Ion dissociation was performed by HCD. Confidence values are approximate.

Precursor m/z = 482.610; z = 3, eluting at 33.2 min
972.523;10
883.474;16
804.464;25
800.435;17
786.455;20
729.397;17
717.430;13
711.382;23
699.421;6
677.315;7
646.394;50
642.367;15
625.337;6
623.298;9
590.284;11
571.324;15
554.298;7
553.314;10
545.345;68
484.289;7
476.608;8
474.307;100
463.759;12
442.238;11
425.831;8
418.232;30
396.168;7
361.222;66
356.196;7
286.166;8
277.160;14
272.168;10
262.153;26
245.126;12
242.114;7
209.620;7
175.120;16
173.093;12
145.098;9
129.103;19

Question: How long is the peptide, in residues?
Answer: Peptide length = 14 residues.

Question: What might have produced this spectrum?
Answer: KLQNSASATALVSR [0.99]

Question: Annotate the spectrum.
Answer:
145.098: internal AT-CO
173.093: internal AT
175.120: y1
245.126: y2-NH3
262.153: y2
277.160: b5-H2O^2
286.166: b5^2
356.196: b7-H2O^2
361.222: y3
442.238: b9-H2O^2
474.307: y4
476.608: precursor-H2O^3
484.289: b4
545.345: y5
553.314: b5-H2O
554.298: b5-NH3
571.324: b5
625.337: b6-NH3
642.367: b6
646.394: y6
699.421: y7-H2O
711.382: b7-H2O
717.430: y7
729.397: b7
786.455: y8-H2O
800.435: b8
804.464: y8
883.474: b9-H2O
972.523: b10

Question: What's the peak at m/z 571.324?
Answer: That's b5 at m/z 571.324, in other words the first 5 residues (KLQNS), charge 1+.